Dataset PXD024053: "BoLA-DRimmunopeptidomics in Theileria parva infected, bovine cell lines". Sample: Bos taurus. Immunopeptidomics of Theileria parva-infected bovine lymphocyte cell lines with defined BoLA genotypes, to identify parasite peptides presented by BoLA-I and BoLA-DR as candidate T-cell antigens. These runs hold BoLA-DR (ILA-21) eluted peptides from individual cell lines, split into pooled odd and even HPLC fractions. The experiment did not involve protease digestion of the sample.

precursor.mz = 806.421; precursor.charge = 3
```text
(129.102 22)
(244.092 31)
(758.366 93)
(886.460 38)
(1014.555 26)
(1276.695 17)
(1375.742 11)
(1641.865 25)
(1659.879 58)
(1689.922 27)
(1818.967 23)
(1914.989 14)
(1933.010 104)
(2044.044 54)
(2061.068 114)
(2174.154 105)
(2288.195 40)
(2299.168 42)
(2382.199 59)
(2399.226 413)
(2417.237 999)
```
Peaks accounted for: 758.366 = y6, 886.460 = y7 +K, 1014.555 = y8 +K, 1276.695 = y10 +YV, 1375.742 = y11 +V, 1689.922 = y13 +WK, 1818.967 = y14 +E, 1933.010 = y15 +N, 2061.068 = y16 +Q, 2174.154 = y17 +I, 2288.195 = y18 +N, 244.092 = b2 +EN, 1659.879 = b13, 1914.989 = y15-H2O, 2044.044 = y16-NH3, 1641.865 = b13-H2O, 2417.237 = p
Interpretation: ENIQNEWKVYVKKPLDREE
Probability: 0.99
Formula: C108H169N29O34; Bonds covered: 11 of 18; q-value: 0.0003; Protein match: FAT atypical cadherin 1 (FAT1, A0A3Q1M5W5); Position in protein: 2970-2988; Protein's organism: Bos taurus; Observed mass: 2416.241 Da